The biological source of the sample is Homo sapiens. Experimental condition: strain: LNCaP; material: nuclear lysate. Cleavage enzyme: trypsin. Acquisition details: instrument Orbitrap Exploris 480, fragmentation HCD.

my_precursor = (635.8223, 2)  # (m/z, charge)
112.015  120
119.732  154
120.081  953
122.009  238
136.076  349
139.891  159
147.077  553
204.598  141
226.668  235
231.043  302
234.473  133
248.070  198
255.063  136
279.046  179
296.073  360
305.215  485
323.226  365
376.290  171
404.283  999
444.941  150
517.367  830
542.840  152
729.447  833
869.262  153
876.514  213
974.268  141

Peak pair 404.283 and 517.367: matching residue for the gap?
A gap of 113.084 fits leucine or isoleucine (L/I), residue mass 113.084.

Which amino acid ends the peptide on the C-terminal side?
Glutamine (Q).

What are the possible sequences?
[TMTpro]-VIPDFVC[Methylthio]Q - 0.99

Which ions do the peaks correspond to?
120.081 imm. F, 147.077 y1, 279.046 y2-NH3, 296.073 y2, 305.215 cleaved tag, 376.290 a1, 404.283 b1, 517.367 b2, 729.447 b4, 876.514 b5

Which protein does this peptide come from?
E3 SUMO-protein ligase RanBP2 (RANBP2, P49792), residues 3116 to 3123.

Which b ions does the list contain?
b1, b2, b4 and b5.

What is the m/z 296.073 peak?
Peak m/z 296.073 -> y2: the last 2 residues (CQ), charge 1+.

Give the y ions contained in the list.
y1 and y2.